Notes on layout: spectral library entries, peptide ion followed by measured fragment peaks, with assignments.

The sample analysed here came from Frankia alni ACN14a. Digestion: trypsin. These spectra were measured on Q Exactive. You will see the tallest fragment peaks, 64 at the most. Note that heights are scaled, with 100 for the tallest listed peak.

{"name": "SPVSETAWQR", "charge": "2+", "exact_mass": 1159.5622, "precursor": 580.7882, "mz": [84.05, 84.08, 86.10, 101.07, 102.06, 110.07, 119.08, 120.08, 129.10, 130.07, 136.08, 143.12, 147.11, 157.10, 159.09, 169.13, 175.12, 185.09, 187.11, 197.13, 200.14, 215.14, 221.13, 242.11, 249.12, 266.15, 284.16, 286.15, 303.18, 320.17, 327.19, 333.19, 342.25, 353.18, 359.18, 371.19, 389.15, 443.24, 448.23, 472.23, 482.23, 489.26, 537.27, 556.32, 560.29, 577.33, 598.31, 639.32, 661.34, 690.42, 740.37, 773.39, 790.38, 791.48, 792.47, 811.41, 816.44, 859.41, 877.42, 913.46, 961.57, 976.49, 1000.49, 1032.61], "intensity": [5, 20, 27, 4, 4, 7, 4, 6, 26, 6, 8, 5, 5, 50, 16, 21, 28, 59, 4, 13, 4, 4, 4, 5, 6, 11, 21, 4, 6, 4, 5, 17, 3, 4, 4, 5, 5, 4, 5, 3, 4, 9, 12, 14, 12, 4, 8, 10, 28, 4, 4, 15, 21, 11, 4, 7, 11, 6, 100, 3, 10, 34, 5, 9], "assignment": ["imm E-H2O", "", "", "imm Q", "imm E", "", "", "", "", "", "", "", "", "a_2+", "imm W", "int(PV-CO)", "y_1+", "b_2+", "int(VS)", "int(PV)", "", "", "", "", "", "b_3-H2O+", "b_3+", "y_2-NH3+", "y_2+", "", "", "", "", "b_4-H2O+", "", "b_4+", "", "", "", "y_3-NH3+", "b_5-H2O+", "y_3+", "y_9++", "", "y_4+", "", "", "", "y_5+", "", "", "", "y_6+", "", "", "", "", "y_7-H2O+", "y_7+", "", "", "y_8+", "", ""]}
Estimated probability: 99%

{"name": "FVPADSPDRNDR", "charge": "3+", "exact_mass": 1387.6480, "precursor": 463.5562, "mz": [110.07, 112.09, 120.08, 120.09, 129.10, 130.09, 136.08, 141.10, 147.11, 149.04, 159.09, 169.10, 175.10, 175.12, 195.09, 216.78, 219.15, 224.12, 247.14, 280.65, 284.12, 289.10, 307.12, 324.15, 342.02, 359.03, 360.03, 361.03, 370.20, 371.16, 378.18, 381.51, 386.18, 386.69, 404.19, 423.20, 430.10, 430.20, 431.09, 454.72, 479.20, 487.72, 503.26, 509.28, 522.26, 523.24, 560.29, 562.76, 563.25, 571.76, 575.28, 583.23, 584.32, 602.33, 630.36, 631.82, 685.29, 728.42, 739.38, 755.34, 800.33, 957.40, 968.41, 986.43], "intensity": [17, 1, 67, 2, 9, 2, 3, 14, 3, 2, 4, 8, 1, 31, 2, 2, 65, 3, 12, 13, 5, 2, 3, 10, 3, 9, 25, 11, 5, 3, 2, 40, 1, 4, 2, 2, 12, 65, 8, 9, 2, 22, 7, 2, 3, 50, 2, 6, 8, 100, 7, 1, 3, 15, 1, 2, 4, 2, 2, 2, 1, 2, 9, 2], "assignment": ["", "imm R-NH3", "imm F", "", "", "", "", "int(PA-CO)", "", "", "", "int(PA)", "", "y_1+", "", "", "a_2+", "", "b_2+", "y_4++", "int(PAD)", "", "", "", "", "", "", "", "", "int(PADS)", "y_6-NH3++", "y_10+++", "y_3-H2O+", "y_6++", "y_3+", "", "", "y_7++", "", "", "y_8-NH3++", "y_8++", "", "", "", "y_9++", "y_4+", "y_10-H2O++", "y_10-NH3++", "y_10++", "", "int(PADSPD)", "", "", "", "", "", "", "", "y_6-NH3+", "", "y_8-NH3+", "", ""]}
Estimated probability: 99%

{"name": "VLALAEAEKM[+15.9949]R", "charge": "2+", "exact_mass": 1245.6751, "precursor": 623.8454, "mz": [86.10, 101.07, 110.07, 129.10, 130.09, 147.11, 157.13, 175.12, 185.13, 185.16, 200.10, 202.15, 209.09, 213.16, 225.04, 226.12, 239.10, 248.16, 256.17, 284.20, 295.10, 298.21, 299.06, 313.19, 337.15, 355.23, 369.29, 373.19, 397.28, 410.20, 425.71, 433.24, 450.25, 459.22, 467.74, 482.25, 485.77, 502.23, 517.77, 522.76, 542.31, 544.27, 562.28, 574.31, 579.30, 586.33, 591.85, 650.33, 687.31, 709.35, 715.38, 779.37, 786.41, 788.36, 820.38, 837.41, 850.41, 899.49, 916.45, 934.46, 963.49, 970.53, 1034.53, 1045.49], "intensity": [47, 93, 6, 9, 4, 7, 39, 18, 48, 52, 11, 5, 4, 63, 5, 15, 11, 9, 4, 58, 6, 5, 4, 15, 16, 6, 4, 4, 4, 4, 14, 26, 11, 5, 25, 14, 16, 5, 25, 26, 5, 4, 15, 11, 5, 12, 15, 15, 5, 26, 16, 21, 32, 4, 8, 9, 38, 14, 6, 100, 12, 26, 23, 8], "assignment": ["imm L/I", "", "", "", "", "", "", "y_1+", "", "a_2+", "", "", "", "b_2+", "", "", "", "", "int(ALA)", "b_3+", "", "int(LAL)", "", "", "", "", "a_4+", "", "b_4+", "", "y_7++", "", "y_3+", "", "", "y_8++", "y_9-CH4SO++", "", "y_9++", "", "y_10-CH4SO++", "", "", "y_10++", "", "y_5-CH4SO+", "prec-CH4SO++", "y_5+", "", "", "y_6-CH4SO+", "y_6+", "y_7-CH4SO+", "", "", "", "y_7+", "y_8-CH4SO+", "", "", "y_8+", "y_9-CH4SO+", "y_9+", ""]}
Estimated probability: 99%

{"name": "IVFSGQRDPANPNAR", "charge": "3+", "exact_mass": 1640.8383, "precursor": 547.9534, "mz": [120.08, 129.10, 157.11, 175.12, 185.16, 191.12, 209.10, 213.16, 219.11, 272.17, 290.15, 401.18, 419.16, 440.24, 457.25, 468.21, 483.27, 508.22, 509.04, 509.29, 511.22, 517.22, 529.05, 533.06, 533.31, 537.56, 537.81, 538.78, 539.31, 539.56, 543.56, 543.81, 544.06, 571.29, 573.29, 598.30, 606.35, 611.33, 612.02, 612.86, 627.31, 629.33, 641.82, 654.77, 662.35, 666.86, 672.71, 676.35, 691.32, 698.33, 706.35, 706.84, 715.35, 723.41, 739.38, 764.88, 790.39, 793.38, 854.41, 886.50, 945.46, 957.55, 963.46, 973.45], "intensity": [12, 5, 3, 19, 46, 2, 2, 18, 4, 2, 4, 3, 5, 8, 9, 2, 5, 4, 12, 15, 5, 9, 3, 11, 16, 11, 12, 3, 6, 7, 17, 49, 50, 4, 2, 11, 3, 2, 2, 3, 2, 3, 27, 3, 3, 2, 2, 3, 15, 2, 5, 7, 100, 3, 25, 17, 3, 2, 2, 2, 3, 2, 5, 5], "assignment": ["imm F", "", "y_1-H2O+", "y_1+", "a_2+", "", "", "b_2+", "", "", "", "", "", "", "y_4+", "", "", "", "", "", "", "", "", "", "", "", "", "", "", "", "", "", "", "y_5+", "", "y_11++", "", "", "", "", "", "", "y_12++", "", "", "", "", "", "", "", "y_13-H2O++", "y_13-NH3++", "y_13++", "", "y_7+", "y_14++", "", "", "y_8+", "", "", "", "", ""]}
Estimated probability: 99%

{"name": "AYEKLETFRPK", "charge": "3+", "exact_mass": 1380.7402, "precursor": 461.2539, "mz": [102.06, 110.07, 115.09, 120.08, 129.10, 136.08, 143.08, 173.09, 175.12, 185.17, 191.12, 201.09, 207.11, 213.16, 215.14, 219.11, 222.12, 235.11, 240.13, 244.17, 258.14, 265.12, 272.12, 288.20, 290.15, 293.11, 353.22, 359.03, 371.23, 385.20, 389.21, 400.27, 425.26, 429.09, 437.57, 445.75, 500.80, 501.27, 501.78, 509.80, 510.31, 534.29, 535.29, 545.80, 547.34, 556.32, 562.32, 565.32, 573.30, 574.33, 581.31, 581.81, 647.35, 648.38, 655.86, 690.38, 709.36, 759.41, 760.40, 762.41, 777.42, 873.49, 890.51, 1019.55], "intensity": [5, 15, 7, 79, 64, 100, 15, 6, 18, 9, 68, 7, 84, 6, 5, 25, 6, 8, 28, 13, 5, 10, 10, 9, 6, 5, 7, 32, 7, 5, 7, 7, 14, 17, 6, 13, 5, 10, 6, 18, 12, 10, 5, 9, 16, 6, 16, 24, 4, 23, 14, 14, 5, 31, 18, 7, 14, 7, 7, 5, 56, 4, 51, 5], "assignment": ["imm E", "", "", "imm F", "y_1-H2O+", "imm Y", "", "", "", "", "", "", "a_2+", "", "", "", "", "b_2+", "int(EK-H2O)", "y_2+", "int(EK)", "int(YE-CO)", "", "", "", "int(YE)", "int(EKL-H2O)", "", "int(EKL)", "", "y_6++", "y_3+", "", "", "y_10+++", "y_7++", "y_8-H2O++", "", "", "y_8++", "", "int(YEKL)", "", "", "y_4+", "", "", "y_9-H2O++", "", "y_9++", "", "", "y_10-NH3++", "y_5+", "y_10++", "", "", "y_6-H2O+", "y_6-NH3+", "", "y_6+", "y_7-NH3+", "y_7+", ""]}
Estimated probability: 99%

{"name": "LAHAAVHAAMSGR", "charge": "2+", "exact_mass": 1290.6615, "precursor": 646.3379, "mz": [110.07, 112.09, 129.10, 138.07, 157.13, 158.09, 175.12, 181.11, 187.14, 209.10, 215.14, 215.32, 237.10, 243.13, 262.13, 276.17, 278.20, 280.14, 304.18, 308.14, 319.17, 322.19, 351.18, 365.18, 365.23, 379.21, 393.22, 436.27, 450.24, 464.26, 485.75, 489.25, 492.29, 515.26, 516.25, 517.32, 521.25, 533.27, 535.34, 538.79, 545.27, 554.28, 563.33, 566.77, 572.28, 587.30, 589.80, 592.29, 628.35, 628.82, 629.33, 637.33, 700.39, 712.33, 729.35, 746.35, 771.42, 828.41, 828.58, 876.46, 899.45, 970.49, 977.51, 1107.55], "intensity": [74, 2, 4, 7, 9, 6, 35, 11, 7, 45, 12, 8, 3, 3, 8, 3, 3, 19, 15, 11, 8, 84, 7, 4, 11, 14, 34, 9, 13, 40, 14, 7, 2, 9, 6, 9, 17, 28, 4, 3, 4, 88, 28, 3, 3, 4, 20, 33, 42, 3, 38, 7, 4, 2, 96, 8, 6, 58, 3, 3, 100, 93, 7, 4], "assignment": ["imm H", "imm R-NH3", "", "", "a_2+", "y_1-NH3+", "y_1+", "int(AH-CO)", "", "int(AH)", "", "", "", "", "", "", "", "int(AHA)", "b_3-H2O+", "", "y_3+", "b_3+", "int(AHAA)", "y_7++", "a_4+", "", "b_4+", "a_5+", "", "b_5+", "y_10++", "", "", "", "", "", "y_5+", "", "a_6+", "", "y_11-H2O++", "y_11++", "b_6+", "", "", "", "y_12++", "y_6+", "", "", "", "prec-H2O++", "b_7+", "", "y_7+", "", "", "y_8+", "", "", "y_9+", "y_10+", "", "y_11+"]}
Estimated probability: 99%